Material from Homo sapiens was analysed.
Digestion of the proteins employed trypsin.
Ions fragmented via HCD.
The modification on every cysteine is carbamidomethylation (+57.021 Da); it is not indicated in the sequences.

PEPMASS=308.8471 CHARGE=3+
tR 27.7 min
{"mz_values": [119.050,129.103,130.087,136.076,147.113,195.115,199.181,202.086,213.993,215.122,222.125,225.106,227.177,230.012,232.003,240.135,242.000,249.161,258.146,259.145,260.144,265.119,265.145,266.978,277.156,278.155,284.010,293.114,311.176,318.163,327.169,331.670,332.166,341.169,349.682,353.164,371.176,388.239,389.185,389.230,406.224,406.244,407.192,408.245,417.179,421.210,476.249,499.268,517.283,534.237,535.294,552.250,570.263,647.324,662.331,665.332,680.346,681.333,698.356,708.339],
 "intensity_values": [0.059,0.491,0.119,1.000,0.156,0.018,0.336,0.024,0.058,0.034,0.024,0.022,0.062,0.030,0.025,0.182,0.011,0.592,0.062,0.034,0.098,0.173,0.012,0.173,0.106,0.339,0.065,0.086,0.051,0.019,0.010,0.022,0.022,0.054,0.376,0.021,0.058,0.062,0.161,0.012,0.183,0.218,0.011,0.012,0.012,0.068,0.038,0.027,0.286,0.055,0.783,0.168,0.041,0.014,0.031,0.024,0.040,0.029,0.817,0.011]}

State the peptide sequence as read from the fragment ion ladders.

Precursor (3+) at m/z 308.8471: neutral mass 923.519 Da.

Starting from water plus a proton (19.018), the y series reads from the C-terminus:
y1 147.113: +128.095 = K
y2 278.155: +131.042 = M
y4 535.294: +257.139 = a gap that may be E + K, or R + T (this step gives no order)
y5 698.356: +163.062 = Y
Mass difference, last y ion to MH+: 226.17 = maybe L/I + L/I

So far the sequence reads [226.17]Y[257.139]MK, with masses in place of the unread parts.

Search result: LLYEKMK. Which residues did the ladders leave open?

226.17 Da is LL, whose residues add up to 226.168.
257.139 Da is EK, whose residues add up to 257.138.
Its calculated mass is 923.515 Da, and the precursor gives 923.519.

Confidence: 99%
Matched peaks: Imm-Y = 136.076; y5+ = 698.356; y4+ = 535.294; int(LY-CO) = 249.161; y1-H2O+ = 129.103; y5++ = 349.682; y2+ = 278.155; a2+ = 199.181; y4-H2O+ = 517.283; y6++ = 406.224; int(EK-H2O) = 240.135; int(YE-CO) = 265.119; int(YEKM) = 552.250; int(EKM) = 389.185; y1+ = 147.113; y1-NH3+ = 130.087; int(LY) = 277.156; y2-H2O+ = 260.144; int(YE) = 293.114; int(YEK) = 421.210; int(EK) = 258.146; y3-H2O+ = 388.239; b2+ = 227.177; int(EKM-H2O) = 371.176; y5-NH3++ = 341.169; y5-H2O+ = 680.346; y4-H2O++ = 259.145; y5-NH3+ = 681.333; y3-NH3++ = 195.115